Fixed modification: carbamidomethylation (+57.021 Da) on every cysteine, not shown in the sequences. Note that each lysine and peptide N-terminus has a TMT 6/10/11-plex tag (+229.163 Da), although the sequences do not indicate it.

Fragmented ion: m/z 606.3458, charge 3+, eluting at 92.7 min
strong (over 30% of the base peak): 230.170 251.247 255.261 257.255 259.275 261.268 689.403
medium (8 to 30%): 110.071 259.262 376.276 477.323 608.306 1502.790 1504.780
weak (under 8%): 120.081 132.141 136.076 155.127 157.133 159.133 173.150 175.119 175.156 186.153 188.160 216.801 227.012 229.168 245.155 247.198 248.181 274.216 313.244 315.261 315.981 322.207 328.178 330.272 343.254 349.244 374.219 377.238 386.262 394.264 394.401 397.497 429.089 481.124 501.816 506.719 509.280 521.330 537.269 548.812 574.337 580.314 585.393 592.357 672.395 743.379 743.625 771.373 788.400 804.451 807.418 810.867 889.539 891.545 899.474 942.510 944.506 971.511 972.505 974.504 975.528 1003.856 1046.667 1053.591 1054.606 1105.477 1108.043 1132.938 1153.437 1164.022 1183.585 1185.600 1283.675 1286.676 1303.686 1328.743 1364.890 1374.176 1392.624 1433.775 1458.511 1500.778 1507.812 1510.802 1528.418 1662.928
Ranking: {"FCAYKPDTK": "90%"}
Modified residues: only the fixed ones | Calculated mass: 1816.0162 Da | Precursor error: -0.3 ppm | Share of listed intensity explained: 21% | Cleavages seen: 7 of 8 | Neutral mass: 1816.016 Da | Residues the ladder does not order: P6-D7
Peaks accounted for:
  120.081 immonium F
  136.076 immonium Y
  230.170 cleaved tag
  349.244 a1
  376.276 y1
  377.238 b1
  477.323 y2
  509.280 a2
  537.269 b2
  574.337 y3-18
  580.314 a3
  608.306 b3
  689.403 y4
  743.379 a4
  771.373 b4
  1046.667 y5

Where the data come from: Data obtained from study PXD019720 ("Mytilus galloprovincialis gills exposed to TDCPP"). Taxonomy: Mytilus galloprovincialis. Proteins were digested with trypsin. The instrument was LTQ Orbitrap Elite.